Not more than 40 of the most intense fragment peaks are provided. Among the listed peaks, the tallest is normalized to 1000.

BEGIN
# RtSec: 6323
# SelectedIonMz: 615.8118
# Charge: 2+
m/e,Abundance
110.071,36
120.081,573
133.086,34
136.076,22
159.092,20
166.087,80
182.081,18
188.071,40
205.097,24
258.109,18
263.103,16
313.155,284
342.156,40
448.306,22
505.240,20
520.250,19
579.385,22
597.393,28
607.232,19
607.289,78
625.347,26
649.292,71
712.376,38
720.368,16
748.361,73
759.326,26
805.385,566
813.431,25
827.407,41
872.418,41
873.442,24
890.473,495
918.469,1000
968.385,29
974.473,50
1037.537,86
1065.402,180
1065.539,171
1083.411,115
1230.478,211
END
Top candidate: RYAEEVGIFF (firm)
Mods: none
Chemical formula: C59H83N13O16
Intensity explained: 74%
Cleavages seen: 6 of 9
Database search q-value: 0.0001
Protein match: N-acetylneuraminate-9-phosphate synthase (NANS, Q9NR45)
Protein's organism: Homo sapiens
Order not fixed by the main ion series: R1-E4
Fragment assignments:
120.081  imm F
136.076  imm Y
166.087  y1
313.155  y2
520.250  b4
649.292  b5
720.368  a6
748.361  b6
805.385  b7
890.473  a8
918.469  b8
1037.537  a9
1065.539  b9
Looks chimeric with: QEFDSGLLHW/2 at m/z 616.29, with y1 205.097, b2 258.109, y2 342.156, b5 607.232, y5 625.347, y6 712.376, y7 827.407, y8 974.473

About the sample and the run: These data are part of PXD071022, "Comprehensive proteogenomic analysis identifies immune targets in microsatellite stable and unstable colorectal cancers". Taxonomy: Homo sapiens. Recorded for this sample: material: primary tumor tissue (sigmoid colon); clinical group: colon adenocarcinoma; extract: HLA class I peptides (W6/32 immunoprecipitation). The peptides under study were measured in the absence of a protease digestion step. The instrument used was Orbitrap Ascend.